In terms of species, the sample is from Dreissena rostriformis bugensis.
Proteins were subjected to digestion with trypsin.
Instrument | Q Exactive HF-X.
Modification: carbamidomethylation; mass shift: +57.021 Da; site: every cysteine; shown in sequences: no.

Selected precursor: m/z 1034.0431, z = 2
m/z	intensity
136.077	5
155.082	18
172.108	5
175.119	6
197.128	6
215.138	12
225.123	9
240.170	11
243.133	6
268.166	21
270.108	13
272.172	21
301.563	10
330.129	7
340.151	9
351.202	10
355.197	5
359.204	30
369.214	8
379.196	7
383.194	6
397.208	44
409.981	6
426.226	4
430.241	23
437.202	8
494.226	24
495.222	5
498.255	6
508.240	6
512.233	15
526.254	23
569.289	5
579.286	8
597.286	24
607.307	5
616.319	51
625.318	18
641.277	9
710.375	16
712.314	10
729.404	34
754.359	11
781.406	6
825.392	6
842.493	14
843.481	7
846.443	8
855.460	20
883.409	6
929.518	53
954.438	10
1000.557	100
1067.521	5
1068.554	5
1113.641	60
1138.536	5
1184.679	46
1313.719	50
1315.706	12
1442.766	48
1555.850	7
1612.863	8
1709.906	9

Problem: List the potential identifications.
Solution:
1) ELDPGLEEAIASLIWASPR (confident, 99%)

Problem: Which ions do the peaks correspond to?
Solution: 175.119 [y1+]; 272.172 [y2+]; 359.204 [y3+]; 430.241 [y4+]; 616.319 [y5+]; 729.404 [y6+]; 842.493 [y7+]; 929.518 [y8+]; 1000.557 [y9+]; 1113.641 [y10+]; 1184.679 [y11+]; 1313.719 [y12+]; 1442.766 [y13+]; 1555.850 [y14+]; 1612.863 [y15+]; 1709.906 [y16+]; 855.460 [y16++]; 243.133 [b2+]; 512.233 [b5+]; 625.318 [b6+]; 754.359 [b7+]; 883.409 [b8+]; 954.438 [b9+]; 1067.521 [b10+]; 225.123 [b2-H2O+]; 340.151 [b3-H2O+]; 437.202 [b4-H2O+]; 494.226 [b5-H2O+]; 607.307 [b6-H2O+]; 215.138 [a2+]; 155.082 [internal PG]; 268.166 [internal PGL]; 270.108 [internal DPG]; 330.129 [internal EEA]; 383.194 [internal LDPG]; 397.208 [internal PGLE]; 526.254 [internal PGLEE]; 597.286 [internal PGLEEA]

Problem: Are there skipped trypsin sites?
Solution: None were missed.

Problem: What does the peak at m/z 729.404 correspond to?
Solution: That's y6+ at m/z 729.404, in other words the last 6 residues (IWASPR), charge 1+.

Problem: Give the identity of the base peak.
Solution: m/z 1000.557 is y9+: the last 9 residues (ASLIWASPR), charge 1+.

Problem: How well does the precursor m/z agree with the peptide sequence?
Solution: m/z (calc) = 1034.0415; error = +1.6 ppm.